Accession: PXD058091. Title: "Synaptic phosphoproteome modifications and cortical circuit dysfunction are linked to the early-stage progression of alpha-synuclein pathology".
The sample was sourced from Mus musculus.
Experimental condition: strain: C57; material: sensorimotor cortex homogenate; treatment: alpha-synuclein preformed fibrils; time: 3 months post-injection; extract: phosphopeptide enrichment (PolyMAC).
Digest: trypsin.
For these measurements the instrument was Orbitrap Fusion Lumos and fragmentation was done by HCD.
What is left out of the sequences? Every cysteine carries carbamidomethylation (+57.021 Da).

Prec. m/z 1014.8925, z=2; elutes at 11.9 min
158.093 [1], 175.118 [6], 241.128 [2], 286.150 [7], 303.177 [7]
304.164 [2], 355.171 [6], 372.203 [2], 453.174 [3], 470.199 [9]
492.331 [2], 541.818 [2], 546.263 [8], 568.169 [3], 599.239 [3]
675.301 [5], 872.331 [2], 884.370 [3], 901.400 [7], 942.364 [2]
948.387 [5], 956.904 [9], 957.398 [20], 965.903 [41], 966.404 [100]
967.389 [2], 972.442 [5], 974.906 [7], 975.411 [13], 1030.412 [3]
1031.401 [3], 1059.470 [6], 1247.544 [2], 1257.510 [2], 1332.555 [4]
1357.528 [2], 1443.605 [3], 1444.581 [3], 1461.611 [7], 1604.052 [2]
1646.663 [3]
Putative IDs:
  RES(ph)DESGESAPEEGGEGAR (secure, 99%)
Mass error: -0.1 ppm; Intensity explained: 43%; Backbone bonds with an ion: 10 of 18; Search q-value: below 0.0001; Protein: Autophagy-related protein 9A (Atg9a, Q68FE2); Protein positions: 733-751; Order not fixed by the main ion series: R1-E2, S3-D4, S6-E8, P11-E12, G14-E16, G17-A18
Peak annotations:
158.09	y1-NH3
175.12	y1
286.15	b2
303.18	y3
355.17	b3-H3PO4
470.20	b4-H3PO4
546.26	y6
568.17	b4
599.24	b5-H3PO4
675.30	y7
872.33	y17++
884.37	y9-NH3
901.40	y9
965.90	parent-H3PO4++
972.44	y10
1030.41	b10-H3PO4
1059.47	y11
1332.56	y14
1443.61	y15-H2O
1444.58	y15-NH3
1461.61	y15